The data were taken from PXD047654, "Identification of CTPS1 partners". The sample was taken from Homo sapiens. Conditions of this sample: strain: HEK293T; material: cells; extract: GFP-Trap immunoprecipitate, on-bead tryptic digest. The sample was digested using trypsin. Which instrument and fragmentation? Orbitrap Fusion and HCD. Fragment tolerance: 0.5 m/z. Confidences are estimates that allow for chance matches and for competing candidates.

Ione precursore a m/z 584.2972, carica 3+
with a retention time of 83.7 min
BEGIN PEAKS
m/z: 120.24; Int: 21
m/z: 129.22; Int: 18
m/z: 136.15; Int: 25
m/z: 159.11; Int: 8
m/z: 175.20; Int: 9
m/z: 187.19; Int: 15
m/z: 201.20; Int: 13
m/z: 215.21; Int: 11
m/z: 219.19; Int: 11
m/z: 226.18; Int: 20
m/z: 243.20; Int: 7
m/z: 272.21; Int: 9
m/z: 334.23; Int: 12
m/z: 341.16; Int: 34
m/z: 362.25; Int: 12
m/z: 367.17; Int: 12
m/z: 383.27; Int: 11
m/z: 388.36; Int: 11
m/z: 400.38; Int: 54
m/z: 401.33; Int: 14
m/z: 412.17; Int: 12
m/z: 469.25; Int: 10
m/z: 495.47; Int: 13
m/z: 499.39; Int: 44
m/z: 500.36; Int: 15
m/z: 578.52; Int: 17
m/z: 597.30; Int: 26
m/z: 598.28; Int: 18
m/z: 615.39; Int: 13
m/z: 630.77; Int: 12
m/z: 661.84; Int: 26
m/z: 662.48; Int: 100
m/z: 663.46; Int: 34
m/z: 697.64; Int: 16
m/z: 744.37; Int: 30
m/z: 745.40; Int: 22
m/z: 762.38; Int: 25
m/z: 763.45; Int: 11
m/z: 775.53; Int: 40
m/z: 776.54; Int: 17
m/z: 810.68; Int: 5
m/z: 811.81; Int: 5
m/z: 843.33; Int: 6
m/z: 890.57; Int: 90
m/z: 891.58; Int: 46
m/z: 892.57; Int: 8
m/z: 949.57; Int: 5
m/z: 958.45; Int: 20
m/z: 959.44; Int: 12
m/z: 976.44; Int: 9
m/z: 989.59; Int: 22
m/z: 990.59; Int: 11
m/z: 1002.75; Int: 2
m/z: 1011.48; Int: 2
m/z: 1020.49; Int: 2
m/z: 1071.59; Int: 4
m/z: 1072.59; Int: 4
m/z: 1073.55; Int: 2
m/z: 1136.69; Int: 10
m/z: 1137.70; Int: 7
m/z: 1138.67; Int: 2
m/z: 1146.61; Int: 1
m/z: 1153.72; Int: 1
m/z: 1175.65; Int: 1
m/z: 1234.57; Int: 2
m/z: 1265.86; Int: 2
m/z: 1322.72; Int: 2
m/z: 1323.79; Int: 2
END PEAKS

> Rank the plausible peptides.
QNDAGEFVDLYVPRK (0.99)

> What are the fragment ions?
m/z 662.48: y5
m/z 890.57: y7
m/z 400.38: y3
m/z 891.58: y7 13C
m/z 499.39: y4
m/z 775.53: y6
m/z 341.16: b3-NH3
m/z 663.46: y5 13C
m/z 744.37: b7-H2O
m/z 661.84: y11^2+
m/z 597.30: b6-H2O
m/z 136.15: imm. Y
m/z 762.38: b7
m/z 989.59: y8
m/z 120.24: imm. F
m/z 958.45: b9-H2O
m/z 226.18: b2-NH3
m/z 129.22: y1-H2O
m/z 578.52: parent-H2O^3+
m/z 776.54: y6 13C
m/z 697.64: y12^2+
m/z 500.36: y4 13C
m/z 401.33: y3 13C
m/z 615.39: b6
m/z 495.47: y8^2+
m/z 959.44: b9-H2O 13C
m/z 412.17: b4-NH3
m/z 388.36: y6^2+
m/z 990.59: y8 13C
m/z 383.27: y3-NH3
m/z 763.45: b7 13C
m/z 215.21: a2
m/z 469.25: b5-NH3
m/z 1136.69: y9
m/z 976.44: b9
m/z 243.20: b2
m/z 1137.70: y9 13C
m/z 843.33: b8-H2O
m/z 1071.59: b10-H2O
m/z 1322.72: y11
m/z 1234.57: b11-H2O
m/z 1265.86: y10